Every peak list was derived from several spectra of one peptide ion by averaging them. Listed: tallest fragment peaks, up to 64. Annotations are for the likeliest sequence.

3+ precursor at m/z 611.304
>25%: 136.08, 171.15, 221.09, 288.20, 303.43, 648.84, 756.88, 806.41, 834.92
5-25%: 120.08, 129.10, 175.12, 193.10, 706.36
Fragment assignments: [(120.08, "imm(F)"), (136.08, "imm(Y)"), (175.12, "y(1)"), (193.10, "a(2)"), (221.09, "b(2)"), (288.20, "y(2)"), (648.84, "y(10)^2"), (706.36, "y(11)^2"), (756.88, "y(12)^2"), (806.41, "y(13)^2"), (834.92, "y(14)^2")]
Proposed sequence: YGVTDLRSFFENDLR
Match probability: 99%
Monoisotopic mass: 1830.8901 Da
Explained intensity: 84%
Backbone bonds with an ion: 7 of 14
From protein: Phenylalanine--tRNA ligase alpha subunit (pheS, P08312)
Organism: Escherichia coli
Order not fixed by the main ion series: L6-D13

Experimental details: The specimen is from Escherichia coli. Fragmentation by HCD.